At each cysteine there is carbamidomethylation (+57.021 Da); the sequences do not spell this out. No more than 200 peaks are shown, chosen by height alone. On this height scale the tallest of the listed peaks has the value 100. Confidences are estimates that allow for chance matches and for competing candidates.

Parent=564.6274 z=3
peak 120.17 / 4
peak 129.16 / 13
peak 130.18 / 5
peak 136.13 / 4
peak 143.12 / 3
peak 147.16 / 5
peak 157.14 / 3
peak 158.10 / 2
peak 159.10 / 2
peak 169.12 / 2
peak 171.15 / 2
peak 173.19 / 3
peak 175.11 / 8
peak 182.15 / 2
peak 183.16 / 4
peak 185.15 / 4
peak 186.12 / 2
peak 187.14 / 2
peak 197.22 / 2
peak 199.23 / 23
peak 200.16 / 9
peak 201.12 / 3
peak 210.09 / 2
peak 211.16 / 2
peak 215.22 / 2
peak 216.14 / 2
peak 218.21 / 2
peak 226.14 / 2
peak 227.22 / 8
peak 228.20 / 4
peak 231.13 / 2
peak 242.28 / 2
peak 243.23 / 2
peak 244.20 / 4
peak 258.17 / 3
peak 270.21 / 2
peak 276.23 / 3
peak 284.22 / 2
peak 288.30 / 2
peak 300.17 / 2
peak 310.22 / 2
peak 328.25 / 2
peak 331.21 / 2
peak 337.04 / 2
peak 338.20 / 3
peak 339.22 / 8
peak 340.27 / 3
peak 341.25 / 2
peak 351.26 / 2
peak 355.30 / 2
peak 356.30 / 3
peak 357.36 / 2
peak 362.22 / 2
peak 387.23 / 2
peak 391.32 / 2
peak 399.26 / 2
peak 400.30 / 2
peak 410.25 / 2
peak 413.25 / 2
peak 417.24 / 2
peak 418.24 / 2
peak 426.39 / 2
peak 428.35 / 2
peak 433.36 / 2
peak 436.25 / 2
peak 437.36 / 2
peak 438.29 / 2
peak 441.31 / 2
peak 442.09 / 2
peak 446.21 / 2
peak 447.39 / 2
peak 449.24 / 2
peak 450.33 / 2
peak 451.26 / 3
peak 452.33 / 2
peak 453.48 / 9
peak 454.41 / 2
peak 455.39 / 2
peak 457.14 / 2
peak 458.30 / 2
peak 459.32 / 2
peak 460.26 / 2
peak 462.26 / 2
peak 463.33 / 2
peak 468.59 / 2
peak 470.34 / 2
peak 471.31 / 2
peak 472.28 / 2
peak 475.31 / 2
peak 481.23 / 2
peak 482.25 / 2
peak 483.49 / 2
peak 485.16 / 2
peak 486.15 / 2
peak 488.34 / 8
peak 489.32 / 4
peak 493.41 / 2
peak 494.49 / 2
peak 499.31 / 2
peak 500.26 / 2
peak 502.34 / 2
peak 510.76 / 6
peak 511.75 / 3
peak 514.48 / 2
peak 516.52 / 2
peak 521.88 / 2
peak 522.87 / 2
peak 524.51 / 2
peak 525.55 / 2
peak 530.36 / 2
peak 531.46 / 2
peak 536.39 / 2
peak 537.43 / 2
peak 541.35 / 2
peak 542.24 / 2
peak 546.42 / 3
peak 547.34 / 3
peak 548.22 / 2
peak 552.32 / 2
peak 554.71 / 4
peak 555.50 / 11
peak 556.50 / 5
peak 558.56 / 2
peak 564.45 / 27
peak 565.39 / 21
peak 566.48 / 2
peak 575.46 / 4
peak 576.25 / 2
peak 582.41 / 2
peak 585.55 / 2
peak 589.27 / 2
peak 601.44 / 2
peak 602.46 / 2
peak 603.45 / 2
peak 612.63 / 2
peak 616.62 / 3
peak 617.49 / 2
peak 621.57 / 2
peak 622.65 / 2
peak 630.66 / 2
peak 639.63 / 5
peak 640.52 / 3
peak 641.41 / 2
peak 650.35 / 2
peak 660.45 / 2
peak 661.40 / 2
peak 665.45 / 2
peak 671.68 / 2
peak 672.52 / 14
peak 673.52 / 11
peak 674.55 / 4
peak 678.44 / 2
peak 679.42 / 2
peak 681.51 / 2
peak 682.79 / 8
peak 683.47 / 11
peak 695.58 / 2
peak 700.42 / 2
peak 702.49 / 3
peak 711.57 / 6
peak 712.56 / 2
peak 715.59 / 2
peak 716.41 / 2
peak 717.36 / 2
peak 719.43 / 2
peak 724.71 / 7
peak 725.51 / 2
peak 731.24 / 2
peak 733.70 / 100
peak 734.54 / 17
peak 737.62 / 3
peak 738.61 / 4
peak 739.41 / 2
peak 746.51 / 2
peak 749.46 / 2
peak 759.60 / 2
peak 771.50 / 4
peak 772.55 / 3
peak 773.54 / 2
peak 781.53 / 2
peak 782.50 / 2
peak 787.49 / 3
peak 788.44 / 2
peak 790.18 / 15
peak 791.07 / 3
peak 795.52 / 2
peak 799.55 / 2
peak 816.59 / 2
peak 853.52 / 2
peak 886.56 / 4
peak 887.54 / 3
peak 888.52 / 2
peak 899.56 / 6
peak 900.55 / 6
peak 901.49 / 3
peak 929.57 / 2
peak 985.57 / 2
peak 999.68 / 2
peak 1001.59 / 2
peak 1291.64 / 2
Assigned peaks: 175.11 [y1+ +R], 488.34 [y4+ +ALE], 602.46 [y5+ +N], 749.46 [y6+ +F], 453.48 [y7++ +R], 733.70 [y12++], 790.18 [y13++ +I], 227.22 [b2+ +LI], 672.52 [b6+], 787.49 [b7+ +D], 199.23 [a2+], 120.17 [imm. F], 489.32 [y4+ 13C], 788.44 [b7+ 13C]
Call: LITSQEDRFNALER
Match confidence: 0.99
Calculated mass: 1690.8638 Da
Error: -2.1 ppm
Share of listed intensity explained: 27%
Cleavages seen: 8 of 13
Residues whose order the peaks leave open: T3-E6, A11-E13

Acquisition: Material from Exaiptasia diaphana was analysed. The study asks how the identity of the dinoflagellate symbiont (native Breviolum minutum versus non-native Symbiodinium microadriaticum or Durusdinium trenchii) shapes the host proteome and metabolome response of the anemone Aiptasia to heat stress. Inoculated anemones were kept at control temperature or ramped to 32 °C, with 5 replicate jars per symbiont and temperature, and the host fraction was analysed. The sample: material: host tissue fraction (symbionts removed). The enzyme used for digestion was trypsin. Recorded with HCD fragmentation (instrument: Orbitrap Fusion Lumos). MS2 resolution: low (0.5 m/z tolerance).